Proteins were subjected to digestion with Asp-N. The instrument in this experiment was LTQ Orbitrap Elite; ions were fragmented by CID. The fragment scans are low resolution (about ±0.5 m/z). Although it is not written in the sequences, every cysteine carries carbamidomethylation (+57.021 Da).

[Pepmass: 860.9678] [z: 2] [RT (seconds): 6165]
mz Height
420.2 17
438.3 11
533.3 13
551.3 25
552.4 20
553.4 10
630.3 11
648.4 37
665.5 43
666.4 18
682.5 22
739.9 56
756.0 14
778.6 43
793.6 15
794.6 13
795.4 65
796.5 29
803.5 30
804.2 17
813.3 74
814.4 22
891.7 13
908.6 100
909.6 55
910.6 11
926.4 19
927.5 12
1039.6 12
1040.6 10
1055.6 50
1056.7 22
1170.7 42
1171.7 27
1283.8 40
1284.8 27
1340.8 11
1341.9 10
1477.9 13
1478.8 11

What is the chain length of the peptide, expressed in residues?
A total of 16 residues.

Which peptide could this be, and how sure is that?
DKPKNVLIFDLGGGTF - 0.99

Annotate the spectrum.
y(5)-H2O 420.2
y(5) 438.3
y(6)-H2O 533.3
y(6) 551.3
b(6)-NH3 665.5
b(6) 682.5
y(14)^2+ 739.9
b(15)^2+ or b(7)-NH3 778.6
b(7) 795.4
b(7) isotope 796.5
y(15)^2+ 803.5
y(8) 813.3
y(8) isotope 814.4
b(8)-NH3 891.7
b(8) 908.6
b(8) isotope 909.6
y(9) 926.4
y(9) isotope 927.5
y(10) 1039.6
y(10) isotope 1040.6
b(9) 1055.6
b(9) isotope 1056.7
b(10) 1170.7
b(10) isotope 1171.7
b(11) 1283.8
b(11) isotope 1284.8
b(12) 1340.8
b(12) isotope 1341.9
y(14) 1477.9
y(14) isotope 1478.8

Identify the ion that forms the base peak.
Ion b(8) is the peak at m/z 908.6: the first 8 residues (DKPKNVLI), charge 1+.